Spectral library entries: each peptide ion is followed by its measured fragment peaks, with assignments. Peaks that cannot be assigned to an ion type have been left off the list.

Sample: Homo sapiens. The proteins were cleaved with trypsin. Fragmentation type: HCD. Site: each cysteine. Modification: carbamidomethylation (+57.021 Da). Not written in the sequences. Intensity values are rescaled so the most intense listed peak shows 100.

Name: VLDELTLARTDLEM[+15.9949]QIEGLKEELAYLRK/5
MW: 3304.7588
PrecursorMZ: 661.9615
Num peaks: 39
101.072 6 Imm-Q
102.056 7 Imm-E
129.103 14 y1-H2O
185.165 100 a2
187.145 7 LT-CO internal
201.124 9 LD-CO internal
213.160 34 b2
215.140 12 LT internal
217.082 33 TD internal
229.119 16 LD internal
245.077 59 DE internal
276.102 6 M[+15.9949]Q internal
328.187 10 b3
358.161 23 LDE internal
416.298 6 y3
457.229 7 b4
459.208 9 DELT internal
575.336 11 y9²⁺
579.362 17 y4
612.997 6 y15³⁺
650.399 22 y5
715.903 15 y12-H2O²⁺
724.909 60 y12²⁺
763.486 11 y6
781.452 33 y13²⁺
836.473 7 y14-H2O²⁺
836.971 14 y14-NH3²⁺
841.447 22 y21³⁺
845.482 15 y14²⁺
879.143 27 y22³⁺
892.520 15 y7
912.826 53 y23³⁺
919.002 11 y15²⁺
950.523 29 y24³⁺
993.532 9 y25³⁺
1021.569 25 y8
1149.667 10 y9
1319.773 6 y11
1448.806 6 y12
How sure: almost certain